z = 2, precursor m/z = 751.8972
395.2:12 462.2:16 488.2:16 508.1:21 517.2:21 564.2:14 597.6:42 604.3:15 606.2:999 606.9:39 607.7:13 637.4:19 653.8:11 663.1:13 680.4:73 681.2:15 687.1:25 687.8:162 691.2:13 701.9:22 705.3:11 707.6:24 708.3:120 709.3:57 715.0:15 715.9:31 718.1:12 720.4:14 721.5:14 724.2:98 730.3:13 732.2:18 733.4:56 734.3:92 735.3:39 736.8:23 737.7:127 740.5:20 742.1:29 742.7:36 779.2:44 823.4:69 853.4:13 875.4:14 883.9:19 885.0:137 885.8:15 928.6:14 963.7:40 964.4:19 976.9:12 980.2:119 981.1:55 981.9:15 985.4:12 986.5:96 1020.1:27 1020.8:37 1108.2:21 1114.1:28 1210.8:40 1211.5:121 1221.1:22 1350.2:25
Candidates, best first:
- AGYPQYVSEILEK(+6) (confident)
Mods: a heavy SILAC label on K13 | Theoretical neutral mass: 1501.7760 Da | Intensity explained: 52% | Precursor neutral mass: 1501.780 Da
Marked peaks: {"508.1": "y4+", "517.2": "b5+", "606.2": "y10++", "680.4": "b6+", "681.2": "b6+ isotope", "687.8": "y11++", "724.2": "y6+", "742.7": "precursor-H2O++", "779.2": "b7+", "823.4": "y7+", "986.5": "y8+", "1108.2": "b10+", "1211.5": "y10+"}

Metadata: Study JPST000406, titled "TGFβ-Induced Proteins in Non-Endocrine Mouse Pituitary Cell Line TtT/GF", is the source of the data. The sample comes from Mus musculus. Sample details: strain: TtT/GF; material: cultured cells; silac mix: vehicle (light) and TGFβ (heavy); fraction: fraction 5. The proteins were cleaved with trypsin. MS/MS acquired on LTQ Orbitrap. Fragment tolerance: 0.5 m/z.